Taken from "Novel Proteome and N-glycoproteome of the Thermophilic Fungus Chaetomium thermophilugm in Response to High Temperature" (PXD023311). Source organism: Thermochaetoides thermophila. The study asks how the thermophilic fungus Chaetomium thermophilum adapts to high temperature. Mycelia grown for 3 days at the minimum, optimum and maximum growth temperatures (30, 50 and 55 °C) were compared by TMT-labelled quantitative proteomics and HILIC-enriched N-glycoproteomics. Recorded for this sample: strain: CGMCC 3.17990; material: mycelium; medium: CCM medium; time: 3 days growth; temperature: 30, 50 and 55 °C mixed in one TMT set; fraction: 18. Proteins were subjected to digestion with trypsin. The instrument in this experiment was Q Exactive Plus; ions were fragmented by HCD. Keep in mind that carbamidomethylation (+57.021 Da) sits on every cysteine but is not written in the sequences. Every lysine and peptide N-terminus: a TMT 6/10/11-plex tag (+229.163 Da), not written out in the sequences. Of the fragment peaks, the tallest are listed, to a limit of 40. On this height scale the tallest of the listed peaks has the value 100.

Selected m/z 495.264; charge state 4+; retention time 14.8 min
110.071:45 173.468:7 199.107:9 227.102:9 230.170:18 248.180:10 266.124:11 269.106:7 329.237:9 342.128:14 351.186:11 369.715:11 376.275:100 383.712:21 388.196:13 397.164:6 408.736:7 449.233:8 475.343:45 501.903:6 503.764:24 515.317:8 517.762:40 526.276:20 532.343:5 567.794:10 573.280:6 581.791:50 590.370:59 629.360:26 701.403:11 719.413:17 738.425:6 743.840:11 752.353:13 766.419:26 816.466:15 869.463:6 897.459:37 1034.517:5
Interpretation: VWNHMHQPEDVK [confident]
Modified residues: only the fixed ones
Molecular formula: C83[13C]8H138N22[15N]2O23S
Explained intensity: 87%
Bond coverage: 11 of 11
Protein match: NADP-dependent oxidoreductase domain-containing protein (CTHT_0031880, G0S4W2)
Precursor neutral mass: 1977.027 Da
Peaks accounted for: 376.28 is y1, 475.34 is y2, 590.37 is y3, 719.41 is y4, 816.47 is y5, 408.74 is y5++, 329.24 is b1, 515.32 is b2, 629.36 is b3, 766.42 is b4, 383.71 is b4++, 897.46 is b5, 449.23 is b5++, 1034.52 is b6, 517.76 is b6++, 581.79 is b7++, 388.20 is b7+++, 752.35 is b10++, 501.90 is b10+++, 701.40 is y4-H2O, 573.28 is b7-NH3++, 743.84 is b10-NH3++, 738.43 is a4, 869.46 is a5, 199.11 is internal PE-CO, 227.10 is internal PE, 266.12 is internal HQ, 269.11 is internal HM, 342.13 is internal PED, 397.16 is internal MHQ, 110.07 is imm H, 230.17 is cleaved tag